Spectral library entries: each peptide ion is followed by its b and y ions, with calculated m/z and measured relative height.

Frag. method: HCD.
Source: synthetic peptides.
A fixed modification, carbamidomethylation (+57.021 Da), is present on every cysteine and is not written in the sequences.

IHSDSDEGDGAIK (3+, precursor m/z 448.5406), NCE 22
147.113|13 y1
251.150|10 b2
252.145|3 y5^2
260.197|9 y2
270.624|3 b5^2
280.656|3 y6^2
328.138|18 b6^2
331.234|3 y3
338.182|2 b3
345.177|3 y7^2
388.255|30 y4
392.659|16 b7^2
402.690|2 y8^2
421.170|3 b8^2
453.209|7 b4
478.683|1 b9^2
503.282|20 y5
507.194|1 b10^2
540.241|19 b5
542.713|1 b11^2
560.304|100 y6
655.268|63 b6
689.346|22 y7
784.311|6 b7
804.373|1 y8
841.332|1 b8
1084.418|2 b11

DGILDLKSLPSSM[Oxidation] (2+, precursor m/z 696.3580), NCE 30
166.053|30 y1
173.056|4 b2
253.085|37 y2
286.140|50 b3
340.117|6 y3
399.224|5 b4
437.170|100 y4
514.251|13 b5
550.254|7 y5
627.335|9 b6
637.286|2 y6
755.430|3 b7
765.381|12 y7
842.462|11 b8
878.465|15 y8
955.546|13 b9
993.492|24 y9
1106.576|20 y10
1139.631|3 b11
1226.663|1 b12

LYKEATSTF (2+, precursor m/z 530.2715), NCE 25
166.086|100 y1
267.134|52 y2
277.155|25 b2
353.692|2 b6^2
354.166|8 y3
397.208|3 b7^2
405.250|3 b3
447.732|7 b8^2
455.214|7 y4
473.729|1 y8^2
526.251|2 y5
534.292|6 b4
605.329|16 b5
655.293|4 y6
706.377|22 b6
783.388|81 y7
793.409|24 b7
894.457|34 b8
946.452|29 y8

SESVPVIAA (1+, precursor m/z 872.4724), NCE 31
161.092|3 y2
217.082|21 b2
274.176|34 y3
304.114|34 b3
403.182|7 b4
470.297|100 y5
500.235|8 b5
599.304|6 b6

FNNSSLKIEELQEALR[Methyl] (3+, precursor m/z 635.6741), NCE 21
189.135|7 y1
262.119|36 b2
302.219|8 y2
315.682|9 y5^2
372.224|16 y6^2
373.256|21 y3
376.162|9 b3
436.745|6 y7^2
452.748|3 b8^2
463.194|7 b4
501.267|3 y8^2
502.298|48 y4
517.269|12 b9^2
557.809|2 y9^2
581.791|18 b10^2
621.856|12 y10^2
638.333|37 b11^2
663.310|2 b6
678.398|14 y11^2
702.362|30 b12^2
721.914|32 y12^2
743.441|13 y6
765.430|37 y13^2
766.883|15 b13^2
791.405|2 b7
802.402|8 b14^2
822.452|100 y14^2
858.944|7 b15^2
872.484|13 y7
879.473|19 y15^2
904.489|3 b8
1001.526|5 y8
1033.531|5 b9
1162.574|13 b10
1275.658|6 b11

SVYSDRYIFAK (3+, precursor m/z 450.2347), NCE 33
147.113|57 y1
183.113|2 y3^2
187.108|28 b2
218.150|39 y2
365.218|22 y3
399.237|7 y6^2
456.751|3 y7^2
478.302|2 y4
500.267|26 y8^2
581.798|100 y9^2
631.332|4 y10^2
641.366|2 y5
912.494|4 y7
999.526|11 y8

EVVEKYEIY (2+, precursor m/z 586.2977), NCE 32
182.081|100 y1
229.118|43 b2
295.165|14 y2
328.187|5 b3
439.219|7 b7^2
457.229|3 b4
585.324|3 b5
587.271|2 y4
715.366|15 y5
748.388|8 b6
844.409|16 y6
877.430|28 b7
943.477|26 y7
990.514|6 b8

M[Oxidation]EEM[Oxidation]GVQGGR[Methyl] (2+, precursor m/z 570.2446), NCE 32
189.135|6 y1
246.156|8 y2
277.085|62 b2
303.178|74 y3
367.684|6 y7^2
406.128|49 b3
431.236|100 y4
530.305|17 y5
553.163|9 b4
587.326|94 y6
610.185|3 b5
709.253|8 b6
734.361|60 y7
863.404|55 y8
992.447|12 y9

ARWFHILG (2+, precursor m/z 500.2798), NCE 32
189.123|9 y2
228.146|2 b2
349.680|76 b5^2
406.222|17 b6^2
414.225|1 b3
462.764|2 b7^2
561.293|21 b4
698.352|100 b5
811.436|9 b6

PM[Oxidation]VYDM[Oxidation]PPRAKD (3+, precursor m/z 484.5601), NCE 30
134.045|43 y1
245.095|74 b2
342.195|28 y6^2
344.164|33 b3
415.713|35 y7^2
473.227|29 y8^2
507.227|11 b4
554.758|55 y9^2
586.331|45 y5
604.292|54 y10^2
622.254|69 b5
677.810|26 y11^2
683.383|100 y6
830.419|13 y7
945.446|20 y8
1108.509|18 y9

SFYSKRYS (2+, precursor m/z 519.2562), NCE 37
235.108|19 b2
269.113|2 y2
320.674|4 y5^2
385.203|1 b6^2
398.171|2 b3
402.206|18 y6^2
425.214|8 y3
466.735|1 b7^2
475.740|7 y7^2
553.309|21 y4
640.341|81 y5
803.405|100 y6
950.473|3 y7